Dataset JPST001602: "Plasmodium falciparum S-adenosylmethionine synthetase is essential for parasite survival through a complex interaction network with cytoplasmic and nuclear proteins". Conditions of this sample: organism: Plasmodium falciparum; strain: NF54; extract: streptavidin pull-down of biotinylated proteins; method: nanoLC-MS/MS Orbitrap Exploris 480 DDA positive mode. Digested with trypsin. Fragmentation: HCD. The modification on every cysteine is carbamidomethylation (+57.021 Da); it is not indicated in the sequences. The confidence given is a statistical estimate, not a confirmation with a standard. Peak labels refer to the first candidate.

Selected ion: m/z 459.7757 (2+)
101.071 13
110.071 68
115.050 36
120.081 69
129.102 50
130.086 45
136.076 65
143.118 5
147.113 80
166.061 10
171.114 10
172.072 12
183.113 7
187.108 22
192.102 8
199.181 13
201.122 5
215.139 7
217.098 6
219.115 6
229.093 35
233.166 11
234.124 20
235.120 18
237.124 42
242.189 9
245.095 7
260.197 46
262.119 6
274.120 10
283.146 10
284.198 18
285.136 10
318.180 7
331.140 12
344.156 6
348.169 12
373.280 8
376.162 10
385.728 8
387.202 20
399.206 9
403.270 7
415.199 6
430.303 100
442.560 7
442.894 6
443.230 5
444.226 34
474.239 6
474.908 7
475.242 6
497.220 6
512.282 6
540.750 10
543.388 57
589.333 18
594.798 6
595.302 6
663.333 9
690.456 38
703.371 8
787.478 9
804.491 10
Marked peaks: b2 = 115.050, immonium F = 120.081, y1-H2O = 129.102, y1-NH3 = 130.086, internal IG-CO = 143.118, y1 = 147.113, internal IG = 171.114, internal GN = 172.072, b3 = 229.093, internal NF-CO = 234.124, y2 = 260.197, internal NF = 262.119, internal IGL = 284.198, internal FIG = 318.180, a4 = 348.169, y3 = 373.280, b4 = 376.162, y4 = 430.303, y5 = 543.388, y6 = 690.456, y7-NH3 = 787.478, y7 = 804.491
Peptide: GGNFIGLLK 0.99
Mods: none
Formula: C43H71N11O11
Backbone bonds with an ion: 7 of 8
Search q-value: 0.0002